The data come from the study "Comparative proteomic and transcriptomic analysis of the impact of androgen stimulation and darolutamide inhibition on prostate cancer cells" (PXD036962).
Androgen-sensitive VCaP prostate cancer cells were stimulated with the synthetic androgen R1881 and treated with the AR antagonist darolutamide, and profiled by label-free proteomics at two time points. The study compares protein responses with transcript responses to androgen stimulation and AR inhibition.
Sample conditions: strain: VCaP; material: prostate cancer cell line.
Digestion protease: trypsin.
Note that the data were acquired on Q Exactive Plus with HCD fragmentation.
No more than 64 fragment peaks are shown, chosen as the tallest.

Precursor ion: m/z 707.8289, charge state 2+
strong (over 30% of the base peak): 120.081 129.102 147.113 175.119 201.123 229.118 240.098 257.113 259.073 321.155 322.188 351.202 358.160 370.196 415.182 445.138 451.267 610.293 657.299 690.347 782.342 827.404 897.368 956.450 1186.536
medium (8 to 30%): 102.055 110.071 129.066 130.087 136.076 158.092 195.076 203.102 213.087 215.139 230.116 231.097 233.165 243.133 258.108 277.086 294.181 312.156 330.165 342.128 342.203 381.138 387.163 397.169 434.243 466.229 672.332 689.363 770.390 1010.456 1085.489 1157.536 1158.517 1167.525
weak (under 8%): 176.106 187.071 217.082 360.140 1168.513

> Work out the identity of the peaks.
* 175.119 = y(1)
* 322.188 = y(2)
* 657.299 = y(5)
* 770.390 = y(6)
* 827.404 = y(7)
* 956.450 = y(8)
* 1085.489 = y(9)
* 1186.536 = y(10)
* 229.118 = b(2)
* 330.165 = b(3)
* 158.092 = y(1)-NH3
* 312.156 = b(3)-H2O
* 201.123 = a(2)
* 342.128 = int ETE-H2O
* 360.140 = int ETE
* 102.055 = imm(E)
* 120.081 = imm(F)
* 136.076 = imm(Y)

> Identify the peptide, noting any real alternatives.
VETEEGIGYDFR
Estimated probability: 99%
Could also be: nothing close